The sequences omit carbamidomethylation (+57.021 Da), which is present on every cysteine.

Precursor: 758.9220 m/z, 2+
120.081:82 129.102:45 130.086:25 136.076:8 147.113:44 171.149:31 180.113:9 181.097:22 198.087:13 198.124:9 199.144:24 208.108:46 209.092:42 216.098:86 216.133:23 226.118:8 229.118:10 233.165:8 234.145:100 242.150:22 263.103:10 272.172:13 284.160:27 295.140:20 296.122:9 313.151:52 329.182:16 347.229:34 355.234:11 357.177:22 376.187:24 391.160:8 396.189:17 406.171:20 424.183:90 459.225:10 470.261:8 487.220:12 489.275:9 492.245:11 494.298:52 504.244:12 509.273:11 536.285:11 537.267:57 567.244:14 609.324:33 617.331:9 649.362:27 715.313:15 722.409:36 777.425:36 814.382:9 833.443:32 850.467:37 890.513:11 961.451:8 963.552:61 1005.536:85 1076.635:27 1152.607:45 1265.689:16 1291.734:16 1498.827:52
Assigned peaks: [(147.113, "y1"), (234.145, "y2"), (347.229, "y3"), (494.298, "y4"), (609.324, "y5"), (722.409, "y6"), (850.467, "y7"), (963.552, "y8"), (1076.635, "y9"), (1291.734, "y11"), (226.118, "b2"), (313.151, "b3"), (129.102, "y1-H2O"), (130.086, "y1-NH3"), (216.133, "y2-H2O"), (833.443, "y7-NH3"), (208.108, "b2-H2O"), (209.092, "b2-NH3"), (295.140, "b3-H2O"), (296.122, "b3-NH3"), (424.183, "b4-NH3"), (536.285, "b5-H2O"), (537.267, "b5-NH3"), (649.362, "b6-H2O"), (777.425, "b7-H2O"), (890.513, "b8-H2O"), (1005.536, "b9-H2O"), (1152.607, "b10-H2O"), (1265.689, "b11-H2O"), (198.124, "a2"), (198.087, "int. SQ-H2O"), (216.098, "int. SQ"), (229.118, "int. LD"), (242.150, "int. QL"), (263.103, "int. DF"), (329.182, "int. SQL"), (355.234, "int. QLL"), (357.177, "int. QLD"), (376.187, "int. LDF"), (470.261, "int. LQLD"), (489.275, "int. LDFL"), (504.244, "int. QLDF"), (120.081, "Imm-F")]
Proposed sequence: QPSQLLQLDFLSK
Est. probability: 99%
PTMs: none; Theoretical neutral mass: 1515.8297 Da; Error: -0.2 ppm; Intensity explained: 81%; Bond coverage: 11 of 12; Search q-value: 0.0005

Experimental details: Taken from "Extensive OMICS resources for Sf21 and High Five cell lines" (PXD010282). The study's record names Spodoptera frugiperda and Trichoplusia ni. Conditions of this sample: strain: Sf21; material: cells; extract: tryptic peptides, high pH reversed-phase prefractionated; method: MaxQuant Andromeda peak list, HCD FTMS. Cleavage enzyme: trypsin. The software merged each recognised isotope cluster into one peak at charge 1.